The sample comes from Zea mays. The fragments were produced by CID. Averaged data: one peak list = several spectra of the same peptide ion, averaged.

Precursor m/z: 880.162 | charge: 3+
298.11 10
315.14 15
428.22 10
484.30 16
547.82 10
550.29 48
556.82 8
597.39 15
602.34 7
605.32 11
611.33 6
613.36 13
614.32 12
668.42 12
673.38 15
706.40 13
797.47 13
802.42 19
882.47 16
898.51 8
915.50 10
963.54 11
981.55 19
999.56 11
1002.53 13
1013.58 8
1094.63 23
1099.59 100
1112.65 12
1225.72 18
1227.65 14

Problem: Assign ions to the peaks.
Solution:
315.14 → WQ internal
428.22 → LWQ internal
484.30 → b5
550.29 → y11++
597.39 → b6
602.34 → y6
605.32 → y12-H2O++
614.32 → y12++
668.42 → b7
673.38 → y7
797.47 → b8
802.42 → y8
898.51 → b9
915.50 → y9
981.55 → b10-H2O
999.56 → b10
1002.53 → y10
1094.63 → b11-H2O
1099.59 → y11
1112.65 → b11
1225.72 → b12
1227.65 → y12

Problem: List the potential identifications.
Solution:
1. IVTGLLAETTILWQPSLEAEALAAK | 99%

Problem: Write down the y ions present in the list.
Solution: y6, y7, y8, y9, y10, y11 and y12.

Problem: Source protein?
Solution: Glutamine synthetase, chloroplastic (GLN2, P25462), residues 393 to 417.